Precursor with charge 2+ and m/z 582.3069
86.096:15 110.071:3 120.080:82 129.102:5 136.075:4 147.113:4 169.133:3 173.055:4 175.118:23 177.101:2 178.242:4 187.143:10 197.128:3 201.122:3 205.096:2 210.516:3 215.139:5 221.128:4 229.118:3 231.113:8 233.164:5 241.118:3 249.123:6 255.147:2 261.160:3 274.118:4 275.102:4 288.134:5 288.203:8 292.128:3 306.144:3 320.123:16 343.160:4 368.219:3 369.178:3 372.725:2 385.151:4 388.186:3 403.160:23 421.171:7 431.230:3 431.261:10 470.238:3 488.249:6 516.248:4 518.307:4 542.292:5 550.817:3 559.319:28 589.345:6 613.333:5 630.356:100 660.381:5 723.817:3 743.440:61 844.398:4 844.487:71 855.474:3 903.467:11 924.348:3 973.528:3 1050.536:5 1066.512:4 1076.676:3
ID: DGFTLAQE[Methyl]IR
Confidence: 0.90
Modifications: methylation on E8; Elemental formula: C51H82N14O17; Intensity explained: 79%; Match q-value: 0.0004; Neutral mass: 1162.599 Da
Fragment ions: 630.356 (y5); 120.080 (immonium F); 844.487 (y7); 743.440 (y6); 559.319 (y4); 175.118 (y1); 403.160 (b4-H2O); 320.123 (b3); 86.096 (immonium L/I); 187.143 (internal-TL-CO); 431.261 (y3); 231.113 (internal-FT-H2O); 288.203 (y2); 421.171 (b4); 249.123 (internal-FT); 215.139 (internal-TL); 542.292 (y4-NH3); 613.333 (y5-NH3); 288.134 (internal-GFT-H2O); 221.128 (internal-FT-CO); 516.248 (b5-H2O); 343.160 (internal-AQE[Methyl]); 173.055 (b2); 197.128 (internal-TL-H2O); 306.144 (internal-GFT); 292.128 (a3); 205.096 (internal-GF); 177.101 (internal-GF-CO)

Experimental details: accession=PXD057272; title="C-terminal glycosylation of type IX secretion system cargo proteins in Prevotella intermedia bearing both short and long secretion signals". The sample was sourced from Prevotella intermedia ATCC 25611 = DSM 20706. The sample: strain: ATCC 25611; medium: brain-heart infusion and tryptic soy broth with hemin, vitamin K and cysteine; time: 24 h growth. The enzyme used for digestion was trypsin. The instrument in this experiment was Orbitrap Fusion Lumos.